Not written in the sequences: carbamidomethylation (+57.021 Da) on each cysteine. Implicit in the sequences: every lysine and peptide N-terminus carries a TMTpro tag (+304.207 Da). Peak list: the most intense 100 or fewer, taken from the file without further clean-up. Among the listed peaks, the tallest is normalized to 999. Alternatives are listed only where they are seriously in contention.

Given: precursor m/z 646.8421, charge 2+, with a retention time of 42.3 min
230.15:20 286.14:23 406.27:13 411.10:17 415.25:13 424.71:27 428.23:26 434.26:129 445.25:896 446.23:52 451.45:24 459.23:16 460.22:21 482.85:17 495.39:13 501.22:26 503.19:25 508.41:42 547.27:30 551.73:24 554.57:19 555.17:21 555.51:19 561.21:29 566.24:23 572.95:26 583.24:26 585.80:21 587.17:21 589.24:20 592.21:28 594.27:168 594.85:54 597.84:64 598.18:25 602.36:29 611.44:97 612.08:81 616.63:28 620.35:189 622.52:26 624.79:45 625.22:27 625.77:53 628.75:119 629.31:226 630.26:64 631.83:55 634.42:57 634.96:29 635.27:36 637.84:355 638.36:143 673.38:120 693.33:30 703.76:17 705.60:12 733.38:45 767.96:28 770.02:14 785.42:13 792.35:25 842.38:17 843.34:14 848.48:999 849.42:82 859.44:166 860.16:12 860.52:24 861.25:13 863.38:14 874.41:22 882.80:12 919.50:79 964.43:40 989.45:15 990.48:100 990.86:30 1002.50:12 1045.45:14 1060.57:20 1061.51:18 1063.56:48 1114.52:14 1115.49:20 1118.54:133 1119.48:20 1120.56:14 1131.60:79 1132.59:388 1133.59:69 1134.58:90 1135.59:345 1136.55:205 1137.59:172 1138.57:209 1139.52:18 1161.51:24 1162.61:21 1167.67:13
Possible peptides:
1. EGELDAAQR, probability 0.99
Mods: only the fixed ones
Theoretical neutral mass: 1291.6693 Da
Mass error: +0.3 ppm
Intensity explained: 46%
Source protein: Novel STAND NTPase 1 domain-containing protein (KY5_6430, A0A291QIR0)
Protein positions: 648-656
Observed mass: 1291.670 Da
Stretches of unproven order: G2-E3
Fragment ions: 848.48 b_5, 445.25 y_4, 637.84 parent-H2O++, 620.35 b_3, 859.44 y_8, 1118.54 b_8, 434.26 b_1, 673.38 y_6, 990.48 b_7, 849.42 b_5 isotope, 919.50 b_6, 446.23 y_4 isotope, 733.38 b_4, 602.36 b_3-H2O, 428.23 y_4-NH3, 286.14 y_2-NH3, 1119.48 b_8 isotope

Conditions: The sample is from Streptomyces formicae. Digested with trypsin. Instrument used: Orbitrap Eclipse. Fragmentation used: CID. MS2 resolution: low (0.5 m/z tolerance).